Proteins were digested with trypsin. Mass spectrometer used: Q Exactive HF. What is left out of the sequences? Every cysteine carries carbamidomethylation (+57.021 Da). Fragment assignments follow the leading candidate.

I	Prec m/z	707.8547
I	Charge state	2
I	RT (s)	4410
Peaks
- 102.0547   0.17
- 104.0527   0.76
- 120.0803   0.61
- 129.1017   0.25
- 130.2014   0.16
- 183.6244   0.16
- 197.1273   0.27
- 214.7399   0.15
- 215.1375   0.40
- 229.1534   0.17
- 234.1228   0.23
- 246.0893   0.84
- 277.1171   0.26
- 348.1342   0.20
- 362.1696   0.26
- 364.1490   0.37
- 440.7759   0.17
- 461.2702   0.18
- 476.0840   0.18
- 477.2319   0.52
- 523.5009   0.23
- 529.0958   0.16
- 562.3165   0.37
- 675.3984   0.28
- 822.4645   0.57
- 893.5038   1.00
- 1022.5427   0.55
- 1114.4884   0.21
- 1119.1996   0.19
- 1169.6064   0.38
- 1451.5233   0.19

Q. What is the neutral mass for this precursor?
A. A neutral mass of 1413.695 Da follows from (m/z − 1.00728) × 2.

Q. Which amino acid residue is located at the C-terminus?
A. Lysine, symbol K.

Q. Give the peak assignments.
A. 461.27 [y4], 562.32 [y5], 675.40 [y6], 822.46 [y7], 893.50 [y8], 1022.54 [y9], 1169.61 [y10], 246.09 [b2], 129.10 [y1-H2O], 197.13 [int LT-H2O], 215.14 [int LT], 277.12 [int FE], 102.05 [imm E], 104.05 [imm M], 120.08 [imm F]

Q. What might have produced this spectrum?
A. MNFEAFLTNSLK (0.99)

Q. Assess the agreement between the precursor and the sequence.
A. The calculated m/z is 707.8554, so the error is -1.0 ppm.

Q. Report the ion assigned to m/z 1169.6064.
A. m/z 1169.6064 corresponds to y10, i.e. the last 10 residues (FEAFLTNSLK), charge 1+.